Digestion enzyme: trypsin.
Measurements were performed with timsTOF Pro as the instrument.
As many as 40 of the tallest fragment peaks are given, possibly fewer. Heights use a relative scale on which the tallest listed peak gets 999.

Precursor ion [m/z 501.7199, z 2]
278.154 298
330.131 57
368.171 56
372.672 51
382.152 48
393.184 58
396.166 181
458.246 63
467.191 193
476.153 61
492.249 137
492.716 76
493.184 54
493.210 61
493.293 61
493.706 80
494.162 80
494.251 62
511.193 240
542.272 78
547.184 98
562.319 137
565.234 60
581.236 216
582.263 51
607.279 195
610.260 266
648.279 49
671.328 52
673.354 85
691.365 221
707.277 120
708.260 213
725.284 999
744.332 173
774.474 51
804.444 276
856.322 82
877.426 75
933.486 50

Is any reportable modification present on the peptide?
No, there is none to report.

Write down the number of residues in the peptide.
9 residues in total.

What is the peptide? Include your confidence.
GSNHDVDMK, almost certain

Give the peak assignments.
278.154: y2
330.131: int(DVD)
368.171: a4
372.672: y6++
393.184: y3
396.166: b4
467.191: int(HDVD)
492.249: y4
492.716: precursor-H2O++
493.184: b5-H2O
493.210: precursor-NH3++
494.162: b5-NH3
511.193: b5
582.263: a6
607.279: y5
610.260: b6
707.277: b7-H2O
708.260: b7-NH3
725.284: b7
744.332: y6
856.322: b8

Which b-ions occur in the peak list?
b4, b5, b6, b7 and b8.

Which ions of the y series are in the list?
y2, y3, y4, y5 and y6.

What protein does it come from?
U5 small nuclear ribonucleoprotein 200 kDa helicase (IZO911_LOCUS19312, A0A818RFC9, Adineta steineri), residues 2133 to 2141; number of other genes with the same peptide: 5.